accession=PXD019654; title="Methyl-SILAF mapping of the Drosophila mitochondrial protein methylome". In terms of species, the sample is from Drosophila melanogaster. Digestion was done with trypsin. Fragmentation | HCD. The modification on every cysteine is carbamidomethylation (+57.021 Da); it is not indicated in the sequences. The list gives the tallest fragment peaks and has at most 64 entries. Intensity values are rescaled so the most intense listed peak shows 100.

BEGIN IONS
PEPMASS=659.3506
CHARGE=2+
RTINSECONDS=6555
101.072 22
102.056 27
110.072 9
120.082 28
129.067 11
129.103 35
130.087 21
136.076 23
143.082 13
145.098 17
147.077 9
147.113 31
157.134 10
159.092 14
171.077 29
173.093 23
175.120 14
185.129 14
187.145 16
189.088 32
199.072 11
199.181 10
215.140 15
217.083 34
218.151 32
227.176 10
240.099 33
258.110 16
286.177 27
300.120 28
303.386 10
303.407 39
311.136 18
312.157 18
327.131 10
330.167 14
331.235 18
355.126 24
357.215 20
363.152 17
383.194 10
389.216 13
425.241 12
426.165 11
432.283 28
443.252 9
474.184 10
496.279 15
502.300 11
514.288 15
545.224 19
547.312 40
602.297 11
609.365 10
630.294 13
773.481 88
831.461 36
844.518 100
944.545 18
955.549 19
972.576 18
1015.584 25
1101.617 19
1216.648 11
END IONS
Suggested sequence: TS[Formyl]EQALLDTIAK, 0.55; [Formyl]-TSEQALLDTIAK, 0.30
The peaks do not settle the modification site.
Precursor neutral mass: 1316.687 Da
What each peak is (top candidate):
* 101.072 = imm(Q)
* 102.056 = imm(E)
* 129.103 = y1-H2O
* 130.087 = y1-NH3
* 147.113 = y1
* 189.088 = a2
* 199.072 = b2-H2O
* 217.083 = b2
* 218.151 = y2
* 286.177 = internal-TIA
* 312.157 = internal-LDT-H2O
* 330.167 = internal-LDT
* 331.235 = y3
* 432.283 = y4
* 443.252 = internal-LLDT
* 474.184 = b4
* 545.224 = b5
* 547.312 = y5
* 773.481 = y7
* 844.518 = y8
* 955.549 = y9-NH3
* 972.576 = y9
* 1101.617 = y10
* 1216.648 = y11